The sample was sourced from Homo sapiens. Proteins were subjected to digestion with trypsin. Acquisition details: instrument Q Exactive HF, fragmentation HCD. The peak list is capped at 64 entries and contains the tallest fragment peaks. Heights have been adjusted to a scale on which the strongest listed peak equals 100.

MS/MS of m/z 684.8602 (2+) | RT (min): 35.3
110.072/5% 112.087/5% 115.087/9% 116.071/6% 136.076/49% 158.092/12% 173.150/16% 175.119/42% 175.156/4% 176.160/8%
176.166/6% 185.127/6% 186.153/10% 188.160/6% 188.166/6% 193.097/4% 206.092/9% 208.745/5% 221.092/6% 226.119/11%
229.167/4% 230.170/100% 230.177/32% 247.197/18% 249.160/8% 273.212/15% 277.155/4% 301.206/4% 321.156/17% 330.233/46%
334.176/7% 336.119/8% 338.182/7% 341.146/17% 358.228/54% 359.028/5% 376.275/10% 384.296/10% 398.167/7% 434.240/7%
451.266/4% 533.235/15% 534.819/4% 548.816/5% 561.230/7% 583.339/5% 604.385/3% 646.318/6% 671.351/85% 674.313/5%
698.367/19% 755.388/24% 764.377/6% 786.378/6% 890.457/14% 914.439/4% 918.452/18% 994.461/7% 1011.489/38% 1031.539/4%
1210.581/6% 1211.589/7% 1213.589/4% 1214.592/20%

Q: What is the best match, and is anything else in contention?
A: (+229.16)-QPQDGYLYR (confidence 99%)

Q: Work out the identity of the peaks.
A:
112.09,immonium R-NH3
136.08,immonium Y
158.09,y1-NH3
175.12,y1
193.10,int GY-CO
221.09,int GY
226.12,int PQ
230.17,intact tag
249.16,int YL-CO
277.16,int YL
321.16,y2-NH3
330.23,a1
334.18,int GYL
336.12,int DGY
338.18,y2
341.15,int PQD
358.23,b1
398.17,int PQDG
434.24,y3-NH3
451.27,y3
561.23,int PQDGY
583.34,b3
671.35,y5
674.31,int PQDGYL
698.37,b4
755.39,b5
786.38,y6
890.46,a6
914.44,y7
918.45,b6
994.46,y8-NH3
1011.49,y8
1031.54,b7

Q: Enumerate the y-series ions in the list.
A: y1, y2, y3, y5, y6, y7 and y8.